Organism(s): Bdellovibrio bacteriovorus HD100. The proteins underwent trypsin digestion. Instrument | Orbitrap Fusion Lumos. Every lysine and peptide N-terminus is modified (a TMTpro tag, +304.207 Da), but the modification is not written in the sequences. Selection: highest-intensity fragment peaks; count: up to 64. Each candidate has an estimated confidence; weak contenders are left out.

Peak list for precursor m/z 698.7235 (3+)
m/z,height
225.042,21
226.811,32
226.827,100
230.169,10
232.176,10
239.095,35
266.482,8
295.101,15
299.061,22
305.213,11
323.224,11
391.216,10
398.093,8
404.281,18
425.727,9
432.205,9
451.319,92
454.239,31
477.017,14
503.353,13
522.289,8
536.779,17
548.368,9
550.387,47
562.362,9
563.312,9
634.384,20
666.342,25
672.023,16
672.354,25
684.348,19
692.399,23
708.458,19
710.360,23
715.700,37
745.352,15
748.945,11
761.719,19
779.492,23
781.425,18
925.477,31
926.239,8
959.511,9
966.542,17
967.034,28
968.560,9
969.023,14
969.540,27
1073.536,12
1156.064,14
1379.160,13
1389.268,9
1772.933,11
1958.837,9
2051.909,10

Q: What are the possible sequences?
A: VVMM[Oxidation]SGFGSVASAVK
Assignment confidence: probable

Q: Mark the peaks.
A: 451.32 y1; 550.39 y2; 925.48 b6; 779.49 y5; 634.38 b3; 708.46 y4; 404.28 b1; 781.43 b4; 503.35 b2; 305.21 tag ion

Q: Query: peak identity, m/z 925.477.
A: The ion at m/z 925.477 is b6, corresponding to the first 6 residues (VVMMSG), charge 1+.

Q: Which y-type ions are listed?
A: y1, y2, y4 and y5.

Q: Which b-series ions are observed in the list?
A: b1, b2, b3, b4 and b6.